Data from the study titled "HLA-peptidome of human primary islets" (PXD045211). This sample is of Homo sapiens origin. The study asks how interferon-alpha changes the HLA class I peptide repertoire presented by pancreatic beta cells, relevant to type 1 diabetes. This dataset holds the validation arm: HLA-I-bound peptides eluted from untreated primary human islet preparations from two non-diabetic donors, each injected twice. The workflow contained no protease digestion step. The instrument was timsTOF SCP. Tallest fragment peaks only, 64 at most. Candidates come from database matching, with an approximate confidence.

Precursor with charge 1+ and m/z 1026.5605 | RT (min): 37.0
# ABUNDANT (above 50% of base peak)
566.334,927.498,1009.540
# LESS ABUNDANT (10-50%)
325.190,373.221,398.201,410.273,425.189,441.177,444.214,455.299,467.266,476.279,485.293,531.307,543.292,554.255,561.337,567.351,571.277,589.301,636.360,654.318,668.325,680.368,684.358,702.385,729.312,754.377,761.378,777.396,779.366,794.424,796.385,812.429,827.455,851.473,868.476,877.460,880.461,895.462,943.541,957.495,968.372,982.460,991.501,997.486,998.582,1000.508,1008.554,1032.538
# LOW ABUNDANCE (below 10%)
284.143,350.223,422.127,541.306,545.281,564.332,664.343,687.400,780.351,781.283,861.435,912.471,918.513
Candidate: VPQLQNNTI - confident
Cleavages seen: 6 of 8 | From protein: Eukaryotic translation initiation factor 3 subunit A (EIF3A, Q14152) | Residues: 428-436 | Taxon: Homo sapiens | Neutral mass: 1025.553 Da | Stretches of unproven order: P2-Q3
Marked peaks:
325.190,b3
444.214,y4-NH3
467.266,int(PQLQ)
566.334,b5
589.301,y5
702.385,y6
777.396,b7-NH3
794.424,b7
812.429,y7-H2O
877.460,b8-H2O
895.462,b8
927.498,y8
1008.554,p-H2O
1009.540,p-NH3